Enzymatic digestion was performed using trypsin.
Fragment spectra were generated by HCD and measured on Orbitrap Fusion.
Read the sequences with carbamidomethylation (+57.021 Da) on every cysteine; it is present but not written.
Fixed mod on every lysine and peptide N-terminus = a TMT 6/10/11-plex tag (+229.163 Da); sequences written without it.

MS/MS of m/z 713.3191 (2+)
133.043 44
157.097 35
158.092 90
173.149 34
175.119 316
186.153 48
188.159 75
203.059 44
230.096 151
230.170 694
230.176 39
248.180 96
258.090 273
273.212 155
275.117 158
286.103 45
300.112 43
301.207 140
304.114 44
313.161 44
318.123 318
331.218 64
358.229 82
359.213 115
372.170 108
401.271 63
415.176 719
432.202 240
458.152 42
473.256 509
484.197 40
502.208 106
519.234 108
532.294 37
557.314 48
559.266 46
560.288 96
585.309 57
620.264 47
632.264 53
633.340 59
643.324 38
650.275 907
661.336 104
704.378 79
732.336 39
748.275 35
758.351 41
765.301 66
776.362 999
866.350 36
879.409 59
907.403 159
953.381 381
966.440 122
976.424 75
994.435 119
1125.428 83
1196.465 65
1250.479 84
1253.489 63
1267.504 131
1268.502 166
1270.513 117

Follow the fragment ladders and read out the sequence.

Precursor: m/z 713.3191; charge: 2+; neutral mass: 1424.624 Da.

The y ladder begins at 19.018 (water plus a proton) and is read from the C-terminus:
y1 175.119: +156.101 = R
y3 432.202: +257.083 = possibly C(+57.02) + P, or E + Q (order not shown)
y4 519.234: +87.032 = S
y5 650.275: +131.041 = M
y6 765.301: +115.026 = D
y7 866.350: +101.049 = T
y8 953.381: +87.031 = S
y10 1125.428: +172.047 = possibly D + G (order not shown)
Remaining mass between the last y ion and MH+: 300.20 = A with the terminal +229.16

b ladder, read from the N-terminal end, beginning with a proton (1.007):
b1 301.207: +300.200 = A with the terminal +229.16
b2 358.229: +57.022 = G
b3 473.256: +115.027 = D
b4 560.288: +87.032 = S
b5 661.336: +101.048 = T
b6 776.362: +115.026 = D
b7 907.403: +131.041 = M
b8 994.435: +87.032 = S
How far from the last b ion to MH+ minus water? 413.19 = a stretch of undetermined residues

Together the steps give AGDSTDMS<gap 257.083>R, with each open stretch written as its mass.

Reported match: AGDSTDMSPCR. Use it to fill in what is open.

The gap of 257.083 is PC[+57.0215], calculated 257.083.
Calculated mass 1424.623 Da; observed 1424.624 Da.

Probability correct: 99%
Matched peaks:
- 133.043: imm C(cam)
- 158.092: y1-NH3
- 175.119: y1
- 230.096: internal PC-CO
- 230.170: intact tag
- 258.090: internal PC
- 273.212: a1
- 286.103: internal DST-H2O
- 301.207: b1
- 304.114: internal DST
- 318.123: y2-NH3
- 358.229: b2
- 415.176: y3-NH3
- 432.202: y3
- 473.256: b3
- 502.208: y4-NH3
- 519.234: y4
- 532.294: a4
- 560.288: b4
- 632.264: y5-H2O
- 633.340: a5
- 643.324: b5-H2O
- 650.275: y5
- 661.336: b5
- 748.275: y6-NH3
- 758.351: b6-H2O
- 765.301: y6
- 776.362: b6
- 866.350: y7
- 879.409: a7
- 907.403: b7
- 953.381: y8
- 966.440: a8
- 976.424: b8-H2O
- 994.435: b8
- 1125.428: y10